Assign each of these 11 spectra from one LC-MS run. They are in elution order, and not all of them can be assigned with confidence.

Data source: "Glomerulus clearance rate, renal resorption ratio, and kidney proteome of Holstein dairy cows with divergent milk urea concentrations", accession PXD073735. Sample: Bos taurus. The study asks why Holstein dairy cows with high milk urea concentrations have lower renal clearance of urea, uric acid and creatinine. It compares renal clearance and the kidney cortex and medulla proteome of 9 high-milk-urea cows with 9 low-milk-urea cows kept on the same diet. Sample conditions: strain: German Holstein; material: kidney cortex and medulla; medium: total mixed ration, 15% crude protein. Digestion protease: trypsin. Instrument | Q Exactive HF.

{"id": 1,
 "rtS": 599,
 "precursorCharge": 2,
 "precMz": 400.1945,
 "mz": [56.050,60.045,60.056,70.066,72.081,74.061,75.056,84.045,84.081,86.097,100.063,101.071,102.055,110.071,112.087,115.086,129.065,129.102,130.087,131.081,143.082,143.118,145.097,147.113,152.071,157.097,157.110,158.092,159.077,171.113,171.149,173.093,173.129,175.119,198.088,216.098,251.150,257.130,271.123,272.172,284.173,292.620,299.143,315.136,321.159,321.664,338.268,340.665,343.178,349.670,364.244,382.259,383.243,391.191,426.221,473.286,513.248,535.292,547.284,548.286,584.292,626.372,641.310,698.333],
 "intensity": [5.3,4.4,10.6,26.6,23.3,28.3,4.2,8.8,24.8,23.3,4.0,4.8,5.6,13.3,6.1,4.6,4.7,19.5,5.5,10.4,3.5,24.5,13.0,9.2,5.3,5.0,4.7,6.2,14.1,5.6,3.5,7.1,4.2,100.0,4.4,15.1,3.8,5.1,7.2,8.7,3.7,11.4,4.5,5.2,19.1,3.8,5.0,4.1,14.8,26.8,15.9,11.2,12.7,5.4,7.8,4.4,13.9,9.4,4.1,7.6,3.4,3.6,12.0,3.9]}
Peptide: TGGASHNR (near certain)
Mods: none
Calculated mass: 798.3733 Da
Share of listed intensity explained: 45%
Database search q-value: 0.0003
Protein: Xylulose kinase (XYLB, Q3SYZ6)
Protein positions: 439-446
Taxon: Bos taurus
Specificity: one end was not made by the enzyme
Residues whose order the peaks leave open: H6-N7
Explained peaks:
  175.119 y1
  426.221 y3
  513.248 y4
  257.130 y4++
  584.292 y5
  641.310 y6
  321.159 y6++
  698.333 y7
  349.670 y7++
  159.077 b2
  216.098 b3
  157.110 y1-H2O
  158.092 y1-NH3
  340.665 y7-H2O++
  198.088 b3-H2O
  74.061 a1
  131.081 a2
  391.191 precursor-H2O++
  101.071 int GA-CO
  129.065 int GA
  60.045 immonium S
  110.071 immonium H
  112.087 immonium R-NH3

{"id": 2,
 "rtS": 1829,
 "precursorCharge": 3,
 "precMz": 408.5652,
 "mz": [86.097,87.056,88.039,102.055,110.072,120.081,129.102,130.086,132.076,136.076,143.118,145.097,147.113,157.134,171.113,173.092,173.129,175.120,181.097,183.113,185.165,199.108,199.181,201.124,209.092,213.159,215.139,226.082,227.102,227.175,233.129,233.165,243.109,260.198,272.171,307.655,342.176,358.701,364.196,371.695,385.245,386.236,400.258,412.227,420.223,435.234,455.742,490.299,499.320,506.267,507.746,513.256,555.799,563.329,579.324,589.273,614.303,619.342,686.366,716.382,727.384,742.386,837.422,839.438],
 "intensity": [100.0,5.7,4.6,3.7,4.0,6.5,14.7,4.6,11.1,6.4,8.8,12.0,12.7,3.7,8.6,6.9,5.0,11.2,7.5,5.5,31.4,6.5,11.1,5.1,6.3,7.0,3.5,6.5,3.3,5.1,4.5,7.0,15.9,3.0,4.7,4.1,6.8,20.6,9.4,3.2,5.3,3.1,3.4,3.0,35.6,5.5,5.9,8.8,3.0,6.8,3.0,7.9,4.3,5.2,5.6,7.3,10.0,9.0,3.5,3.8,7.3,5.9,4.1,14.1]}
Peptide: unidentified

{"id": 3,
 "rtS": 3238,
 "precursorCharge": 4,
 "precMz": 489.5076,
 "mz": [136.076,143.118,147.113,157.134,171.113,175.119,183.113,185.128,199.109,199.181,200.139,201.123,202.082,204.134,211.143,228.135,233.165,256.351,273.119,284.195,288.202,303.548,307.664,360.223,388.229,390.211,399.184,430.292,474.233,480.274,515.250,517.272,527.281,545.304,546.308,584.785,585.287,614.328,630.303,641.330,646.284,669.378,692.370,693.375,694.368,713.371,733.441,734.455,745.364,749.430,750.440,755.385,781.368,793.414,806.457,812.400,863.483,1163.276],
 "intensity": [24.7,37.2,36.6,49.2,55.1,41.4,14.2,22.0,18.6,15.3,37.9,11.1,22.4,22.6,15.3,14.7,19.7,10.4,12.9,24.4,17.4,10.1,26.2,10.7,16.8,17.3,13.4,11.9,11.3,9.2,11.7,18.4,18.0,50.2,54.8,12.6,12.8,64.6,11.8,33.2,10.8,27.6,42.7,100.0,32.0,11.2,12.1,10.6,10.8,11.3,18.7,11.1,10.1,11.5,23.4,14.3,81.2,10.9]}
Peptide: SNAPILVDGKDVMPEVNR isolated at M+1 (very likely)
Mods: none
Calculated mass: 1952.9990 Da
Share of listed intensity explained: 17%
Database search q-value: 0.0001
Protein: Glucose-6-phosphate isomerase (GPI, Q3ZBD7)
Protein positions: 107-124
Taxon: Bos taurus
Residues whose order the peaks leave open: S1-N2, P4-V7, D8-V12, V16-N17
Explained peaks:
  175.119 y1
  388.229 y3
  517.272 y4
  614.328 y5
  307.664 y5++
  745.364 y6
  630.303 y11++
  202.082 b2
  273.119 b3
  793.414 b8-NH3

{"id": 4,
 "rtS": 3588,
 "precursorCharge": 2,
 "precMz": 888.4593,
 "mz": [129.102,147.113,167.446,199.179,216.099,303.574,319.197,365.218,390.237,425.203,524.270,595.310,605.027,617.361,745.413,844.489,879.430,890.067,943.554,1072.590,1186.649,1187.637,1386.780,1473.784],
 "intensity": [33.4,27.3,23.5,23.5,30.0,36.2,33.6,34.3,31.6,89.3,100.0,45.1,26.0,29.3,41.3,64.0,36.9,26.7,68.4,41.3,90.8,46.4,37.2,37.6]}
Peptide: SSQSSLNEVVQNLAATK (near certain)
Mods: none
Calculated mass: 1774.9061 Da
Share of listed intensity explained: 54%
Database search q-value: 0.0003
Specificity: one end was not made by the enzyme
Residues whose order the peaks leave open: S1-Q3, S5-L6, N12-L13, A15-T16
Explained peaks:
  147.113 y1
  319.197 y3
  390.237 y4
  617.361 y6
  745.413 y7
  844.489 y8
  943.554 y9
  1072.590 y10
  1186.649 y11
  1386.780 y13
  1473.784 y14
  129.102 y1-H2O
  216.099 int SQ

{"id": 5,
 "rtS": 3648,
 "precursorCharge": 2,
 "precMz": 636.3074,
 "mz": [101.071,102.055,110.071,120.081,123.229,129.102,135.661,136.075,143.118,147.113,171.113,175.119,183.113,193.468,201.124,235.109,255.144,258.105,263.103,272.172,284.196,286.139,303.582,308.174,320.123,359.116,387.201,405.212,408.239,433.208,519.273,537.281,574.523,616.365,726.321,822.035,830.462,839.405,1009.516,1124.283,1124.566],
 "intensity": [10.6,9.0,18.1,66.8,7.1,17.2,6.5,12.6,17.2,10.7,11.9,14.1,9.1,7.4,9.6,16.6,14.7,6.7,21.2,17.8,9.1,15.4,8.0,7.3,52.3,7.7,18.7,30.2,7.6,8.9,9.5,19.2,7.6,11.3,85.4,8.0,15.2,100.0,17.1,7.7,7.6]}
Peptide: FDGILGM[Dioxidation]AYPR (very likely)
Mods: dioxidation on M7
Calculated mass: 1270.6016 Da
Share of listed intensity explained: 67%
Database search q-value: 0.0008
Protein: Cathepsin D (CTSD, P80209)
Protein positions: 173-183
Taxon: Bos taurus
Residues whose order the peaks leave open: F1-D2, G6-Y9
Explained peaks:
  175.119 y1
  272.172 y2
  726.321 y6
  839.405 y7
  1009.516 y9
  263.103 b2
  320.123 b3
  433.208 b4
  255.144 y2-NH3
  235.109 a2
  405.212 a4
  143.118 int GI-CO
  171.113 int GI
  284.196 int GIL
  286.139 int DGI
  120.081 immonium F
  136.075 immonium Y

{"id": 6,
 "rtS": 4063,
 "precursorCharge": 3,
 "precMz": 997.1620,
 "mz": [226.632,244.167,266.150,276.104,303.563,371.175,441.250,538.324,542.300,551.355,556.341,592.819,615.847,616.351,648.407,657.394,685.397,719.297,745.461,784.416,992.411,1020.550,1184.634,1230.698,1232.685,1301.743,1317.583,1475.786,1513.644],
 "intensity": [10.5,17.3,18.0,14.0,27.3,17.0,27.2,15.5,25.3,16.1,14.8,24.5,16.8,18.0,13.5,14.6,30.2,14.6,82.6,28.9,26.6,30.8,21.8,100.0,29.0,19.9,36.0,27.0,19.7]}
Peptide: C[Propionamide]TEEGKWSPDLPVC[Propionamide]APITC[Propionamide]PPPPIPK isolated at M+1 (very likely)
Mods: propionamide on C1, propionamide on C14 and propionamide on C19
Calculated mass: 2987.4595 Da
Share of listed intensity explained: 59%
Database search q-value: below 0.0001
Protein: Beta-2-glycoprotein 1 (APOH, P17690)
Protein positions: 124-149
Taxon: Bos taurus
Residues whose order the peaks leave open: C1-T2, E3-K6, W7-S8, P9-L11, P12-V13, P16-I17, T18-C19, P22-I24, P25-K26
Explained peaks:
  244.167 y2
  551.355 y5
  648.407 y6
  745.461 y7
  1020.550 y9
  1230.698 y11
  615.847 y11++
  1301.743 y12
  1475.786 y13
  276.104 b2
  719.297 b6
  992.411 b8
  1317.583 b11
  371.175 int WSP
  616.351 y11++ M+1

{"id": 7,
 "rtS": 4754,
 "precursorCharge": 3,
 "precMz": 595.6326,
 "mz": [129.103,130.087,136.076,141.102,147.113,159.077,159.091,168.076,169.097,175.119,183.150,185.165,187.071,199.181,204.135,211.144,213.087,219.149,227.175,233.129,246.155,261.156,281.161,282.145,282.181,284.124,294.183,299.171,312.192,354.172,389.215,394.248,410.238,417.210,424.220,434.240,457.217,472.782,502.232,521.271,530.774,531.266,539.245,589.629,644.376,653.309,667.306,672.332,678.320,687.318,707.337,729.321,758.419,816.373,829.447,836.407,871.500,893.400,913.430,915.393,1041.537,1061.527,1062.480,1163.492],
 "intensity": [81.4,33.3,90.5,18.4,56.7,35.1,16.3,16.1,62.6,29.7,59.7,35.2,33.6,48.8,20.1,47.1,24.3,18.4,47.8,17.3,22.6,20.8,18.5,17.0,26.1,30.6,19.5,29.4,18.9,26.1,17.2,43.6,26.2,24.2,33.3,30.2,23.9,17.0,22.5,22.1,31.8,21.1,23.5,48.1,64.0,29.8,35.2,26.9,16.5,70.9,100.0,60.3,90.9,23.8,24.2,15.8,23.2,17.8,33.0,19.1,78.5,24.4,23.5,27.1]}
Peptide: QGLLPLTFADPADYNK with a sodium ion in place of a proton (+21.982 Da) (unlocalised) (very likely)
Protein: Aconitate hydratase, mitochondrial (ACO2, P20004)
Protein positions: 702-717
Taxon: Bos taurus
Explained peaks:
  147.113 y1
  261.156 y2
  424.220 y3
  539.245 y4
  707.337 y6
  354.172 y6++
  915.393 y8
  1163.492 y10
  687.318 y12++
  299.171 b3
  129.103 y1-H2O
  130.087 y1-NH3
  678.320 y12-H2O++
  168.076 b2-H2O
  281.161 b3-H2O
  282.145 b3-NH3
  394.248 b4-H2O
  1061.527 b10-NH3
  589.629 precursor-H2O+++
  284.124 int PAD
  294.183 int PLT-H2O
  312.192 int PLT
  667.306 int PLTFAD[Cation:Na]
  136.076 immonium Y

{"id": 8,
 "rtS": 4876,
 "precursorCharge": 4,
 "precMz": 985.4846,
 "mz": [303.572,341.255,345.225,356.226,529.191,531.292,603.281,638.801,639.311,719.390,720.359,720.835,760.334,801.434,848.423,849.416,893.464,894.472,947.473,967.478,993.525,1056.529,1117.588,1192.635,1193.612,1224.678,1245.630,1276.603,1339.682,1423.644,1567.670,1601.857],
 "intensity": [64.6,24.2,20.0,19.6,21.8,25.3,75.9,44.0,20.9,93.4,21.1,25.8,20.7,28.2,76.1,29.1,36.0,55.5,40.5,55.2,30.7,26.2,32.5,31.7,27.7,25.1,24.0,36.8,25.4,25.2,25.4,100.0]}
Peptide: ALC[Propionamide]GFTEAAAQAAYLVGVSDPNSQAGQQGLVEPTQFAR isolated at M+2 (toss-up) or ALC[Propionamide]GFTEAAAQAAYLVGVSDPN[Deamidated]SQAGQQGLVEPTQFAR isolated at M+1 (long shot)
Deamidation and a 13C precursor both add about 1 Da.
Explained peaks (top candidate):
  719.390 y6
  848.423 y7
  1117.588 y10
  1276.603 b13
  1056.529 y20-H2O++

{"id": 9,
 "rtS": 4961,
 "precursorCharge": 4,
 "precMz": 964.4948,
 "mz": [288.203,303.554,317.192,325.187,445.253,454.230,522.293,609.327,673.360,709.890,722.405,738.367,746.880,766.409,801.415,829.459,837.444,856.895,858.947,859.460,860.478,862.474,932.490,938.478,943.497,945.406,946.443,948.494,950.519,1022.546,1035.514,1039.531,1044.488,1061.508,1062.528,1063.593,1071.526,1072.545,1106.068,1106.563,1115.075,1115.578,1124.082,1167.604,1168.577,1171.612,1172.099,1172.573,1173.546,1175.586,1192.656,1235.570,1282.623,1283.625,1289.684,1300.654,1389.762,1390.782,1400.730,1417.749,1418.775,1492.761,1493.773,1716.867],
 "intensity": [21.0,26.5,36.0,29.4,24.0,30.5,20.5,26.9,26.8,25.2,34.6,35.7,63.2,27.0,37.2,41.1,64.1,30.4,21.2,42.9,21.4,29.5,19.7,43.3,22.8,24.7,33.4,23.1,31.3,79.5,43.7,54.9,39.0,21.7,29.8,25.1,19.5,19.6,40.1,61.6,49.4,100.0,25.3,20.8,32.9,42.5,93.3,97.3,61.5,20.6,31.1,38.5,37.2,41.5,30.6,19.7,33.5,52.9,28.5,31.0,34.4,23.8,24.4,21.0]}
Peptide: AEAVLQHIAELNPYVHVTSSSIPLNETTDLSFLDK isolated at M+3 (toss-up) or AEAVLQHIAELN[Deamidated]PYVHVTSSSIPLNETTDLSFLDK isolated at M+2 (toss-up)
Deamidation and a 13C precursor both add about 1 Da.
Protein: Ubiquitin-like modifier-activating enzyme 6 (UBA6, A4FV03)
Protein positions: 119-153
Taxon: Bos taurus
Explained peaks (top candidate):
  522.293 y4
  609.327 y5
  722.405 y6
  837.444 y7
  938.478 y8
  1039.531 y9
  1168.577 y10
  1282.623 y11
  1492.761 y13
  746.880 y13++
  862.474 b8
  1289.684 b12
  1124.082 b21++
  738.367 y13-NH3++
  766.409 b14-H2O++
  1115.075 b21-H2O++
  1115.578 b21-NH3++
  1171.612 b22-H2O++
  1172.099 b22-NH3++
  325.187 int LNP
  454.230 int ELNP
  1283.625 y11 M+1
  1493.773 y13 M+1

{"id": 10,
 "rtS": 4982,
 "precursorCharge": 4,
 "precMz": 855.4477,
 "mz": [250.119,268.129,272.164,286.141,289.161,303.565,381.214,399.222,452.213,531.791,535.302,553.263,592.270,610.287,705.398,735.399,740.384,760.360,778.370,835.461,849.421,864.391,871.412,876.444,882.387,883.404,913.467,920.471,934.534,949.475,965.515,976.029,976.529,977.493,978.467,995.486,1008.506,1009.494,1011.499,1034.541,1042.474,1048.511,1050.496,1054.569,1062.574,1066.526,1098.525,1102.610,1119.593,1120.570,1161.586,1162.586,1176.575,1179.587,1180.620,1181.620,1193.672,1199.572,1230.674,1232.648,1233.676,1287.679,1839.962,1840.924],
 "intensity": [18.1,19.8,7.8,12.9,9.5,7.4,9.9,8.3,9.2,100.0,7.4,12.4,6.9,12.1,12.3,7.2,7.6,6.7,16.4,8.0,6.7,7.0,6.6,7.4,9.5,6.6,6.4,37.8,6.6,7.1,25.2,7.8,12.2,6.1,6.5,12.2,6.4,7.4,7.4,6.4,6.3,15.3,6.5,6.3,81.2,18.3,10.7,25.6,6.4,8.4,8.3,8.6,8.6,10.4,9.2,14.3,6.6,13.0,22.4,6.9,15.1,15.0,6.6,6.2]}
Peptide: TLNYDAFGLALPSTLPAGPETGPAPPYGLFVGGR isolated at M+2 (very likely)
Mods: none
Calculated mass: 3415.7452 Da
Share of listed intensity explained: 58%
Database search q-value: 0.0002
Protein: Aldehyde dehydrogenase family 16 member A1 (ALDH16A1, A6QR56)
Protein positions: 500-533
Taxon: Bos taurus
Residues whose order the peaks leave open: T1-G8, P12-L15, P16-T21, P23-A24, P26-Y27, G28-L29, F30-V31, G32-R34
Explained peaks:
  289.161 y3
  535.302 y5
  705.398 y7
  965.515 y9
  1062.574 y10
  531.791 y10++
  1230.674 y12
  1287.679 y13
  1839.962 y19
  920.471 y19++
  1119.593 y23++
  882.387 b8
  995.486 b9
  1066.526 b10
  1179.587 b11
  864.391 b8-H2O
  978.467 b9-NH3
  1048.511 b10-H2O
  1161.586 b11-H2O
  1162.586 b11-NH3
  268.129 int PST-H2O
  286.141 int PST
  399.222 int LPST
  452.213 int PAGPE
  553.263 int PAGPET

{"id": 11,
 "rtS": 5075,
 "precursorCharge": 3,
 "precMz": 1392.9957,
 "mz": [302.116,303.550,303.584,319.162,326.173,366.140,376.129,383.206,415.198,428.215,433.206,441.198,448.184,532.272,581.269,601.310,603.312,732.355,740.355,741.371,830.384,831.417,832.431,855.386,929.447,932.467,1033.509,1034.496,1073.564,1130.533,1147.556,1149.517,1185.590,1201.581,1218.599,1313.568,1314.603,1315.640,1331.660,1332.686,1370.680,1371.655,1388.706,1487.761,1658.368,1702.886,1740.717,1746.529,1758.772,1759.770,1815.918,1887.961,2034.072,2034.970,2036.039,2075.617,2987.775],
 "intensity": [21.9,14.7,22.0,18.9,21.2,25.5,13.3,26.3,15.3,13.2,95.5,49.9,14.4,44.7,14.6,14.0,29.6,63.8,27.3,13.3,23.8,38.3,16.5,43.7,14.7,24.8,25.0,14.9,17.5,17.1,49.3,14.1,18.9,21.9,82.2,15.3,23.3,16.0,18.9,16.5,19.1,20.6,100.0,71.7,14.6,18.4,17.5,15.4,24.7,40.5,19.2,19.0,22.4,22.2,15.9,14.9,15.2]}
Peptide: WDLPEVDPETMQTSEPWVFAGGDVVGIANTTVEAVNDGK isolated at M+3 (near certain)
Mods: none
Calculated mass: 4172.9525 Da
Share of listed intensity explained: 71%
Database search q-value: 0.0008
Protein: Dihydropyrimidine dehydrogenase [NADP(+)] (DPYD, Q28007)
Protein positions: 459-497
Taxon: Bos taurus
Residues whose order the peaks leave open: W1-D2, P4-V6, P8-M11, Q12-E15, P16-A20, G21-V24, D37-K39
Explained peaks:
  319.162 y3
  433.206 y4
  532.272 y5
  603.312 y6
  732.355 y7
  831.417 y8
  932.467 y9
  1033.509 y10
  1147.556 y11
  1218.599 y12
  1331.660 y13
  1388.706 y14
  1487.761 y15
  1815.918 y19
  302.116 b2
  415.198 b3
  740.355 b6
  855.386 b7
  1313.568 b11
  1758.772 b15
  1130.533 y11-NH3
  1201.581 y12-NH3
  1370.680 y14-H2O
  1371.655 y14-NH3
  1740.717 b15-H2O
  326.173 int DLP
  383.206 int PWV
  441.198 int PEVD
  448.184 int MQTS
  601.310 int PWVFA
  1759.770 b15 M+1